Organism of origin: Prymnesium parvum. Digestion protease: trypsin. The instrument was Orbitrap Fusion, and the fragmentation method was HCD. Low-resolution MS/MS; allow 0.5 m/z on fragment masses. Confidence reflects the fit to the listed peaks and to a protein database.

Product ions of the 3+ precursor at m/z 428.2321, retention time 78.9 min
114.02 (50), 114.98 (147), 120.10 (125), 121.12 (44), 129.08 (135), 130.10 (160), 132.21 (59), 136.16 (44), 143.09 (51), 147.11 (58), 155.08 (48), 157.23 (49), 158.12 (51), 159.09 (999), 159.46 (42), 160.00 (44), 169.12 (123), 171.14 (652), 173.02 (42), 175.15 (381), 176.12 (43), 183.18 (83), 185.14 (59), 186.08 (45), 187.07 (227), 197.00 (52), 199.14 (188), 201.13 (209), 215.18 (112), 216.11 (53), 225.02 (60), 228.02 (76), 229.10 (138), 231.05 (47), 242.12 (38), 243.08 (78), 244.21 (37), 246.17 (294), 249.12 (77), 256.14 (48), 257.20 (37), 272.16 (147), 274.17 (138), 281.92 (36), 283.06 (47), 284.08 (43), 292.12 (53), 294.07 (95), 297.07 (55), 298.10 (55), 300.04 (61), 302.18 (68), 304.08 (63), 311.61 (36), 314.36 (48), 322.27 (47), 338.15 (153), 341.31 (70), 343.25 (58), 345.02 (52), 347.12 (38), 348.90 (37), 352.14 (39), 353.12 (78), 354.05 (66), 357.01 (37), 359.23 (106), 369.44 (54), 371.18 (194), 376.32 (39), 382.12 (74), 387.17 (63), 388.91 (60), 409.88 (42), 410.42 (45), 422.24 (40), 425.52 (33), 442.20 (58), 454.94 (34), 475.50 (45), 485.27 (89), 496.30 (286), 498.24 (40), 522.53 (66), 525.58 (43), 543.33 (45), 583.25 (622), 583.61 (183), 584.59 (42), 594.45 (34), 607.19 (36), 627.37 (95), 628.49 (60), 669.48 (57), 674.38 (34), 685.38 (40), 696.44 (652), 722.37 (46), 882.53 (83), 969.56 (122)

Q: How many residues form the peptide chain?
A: Peptide length = 11 residues.

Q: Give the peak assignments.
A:
159.09,Imm-W
171.14,a2
175.15,y1
199.14,b2
201.13,b4(2+)
229.10,y2-NH3
246.17,y2
294.07,b5(2+)
359.23,y3
485.27,y8(2+)
496.30,y4
583.25,y5
696.44,y6
882.53,y7
969.56,y8

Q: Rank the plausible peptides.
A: VVDSWLSHIAR
Certainty: confident

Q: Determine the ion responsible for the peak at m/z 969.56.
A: mz=969.56; ion=y8; description=the last 8 residues (SWLSHIAR), charge 1+

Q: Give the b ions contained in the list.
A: b2, b4 and b5.

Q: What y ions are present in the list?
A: y1, y2, y3, y4, y5, y6, y7 and y8.